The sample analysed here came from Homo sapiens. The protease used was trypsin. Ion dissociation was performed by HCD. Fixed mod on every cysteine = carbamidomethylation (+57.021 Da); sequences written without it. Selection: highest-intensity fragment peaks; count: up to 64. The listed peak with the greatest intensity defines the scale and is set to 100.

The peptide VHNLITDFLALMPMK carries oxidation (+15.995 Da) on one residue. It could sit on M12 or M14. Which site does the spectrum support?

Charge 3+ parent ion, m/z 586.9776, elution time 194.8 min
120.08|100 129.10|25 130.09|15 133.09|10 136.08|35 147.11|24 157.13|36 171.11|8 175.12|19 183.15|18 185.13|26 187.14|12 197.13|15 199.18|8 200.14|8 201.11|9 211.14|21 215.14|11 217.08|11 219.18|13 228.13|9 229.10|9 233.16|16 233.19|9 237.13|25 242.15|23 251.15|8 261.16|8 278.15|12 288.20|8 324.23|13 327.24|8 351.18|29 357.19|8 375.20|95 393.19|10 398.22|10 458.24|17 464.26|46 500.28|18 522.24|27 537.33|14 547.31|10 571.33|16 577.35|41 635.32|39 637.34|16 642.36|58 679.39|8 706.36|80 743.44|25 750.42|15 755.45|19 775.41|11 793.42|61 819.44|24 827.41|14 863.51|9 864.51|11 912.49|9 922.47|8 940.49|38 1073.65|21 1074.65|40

The ion evidence from y2 at 278.15 and y3 at 375.20 matches a modified M12 and not a modification on M14. The site is M12, and the peptide is written VHNLITDFLALM(+15.99)PMK.

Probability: 0.99
Assigned peaks: 120.08 = Imm-F; 129.10 = y1-H2O; 130.09 = y1-NH3; 147.11 = y1; 157.13 = int(LA-CO); 185.13 = int(LA); 187.14 = int(IT-CO); 197.13 = int(IT-H2O); 200.14 = int(NL-CO); 201.11 = int(PM-CO); 215.14 = int(IT); 217.08 = int(TD); 228.13 = int(NL); 229.10 = int(PM); 233.16 = int(FL-CO); 237.13 = b2; 261.16 = int(FL); 278.15 = y2; 351.18 = b3; 357.19 = y3-H2O; 375.20 = y3; 458.24 = y4-CH4SO; 464.26 = b4; 522.24 = y4; 577.35 = b5; 635.32 = y5; 642.36 = y6-CH4SO; 706.36 = y6; 755.45 = y7-CH4SO; 775.41 = b7-H2O; 793.42 = b7; 819.44 = y7; 912.49 = a8; 940.49 = b8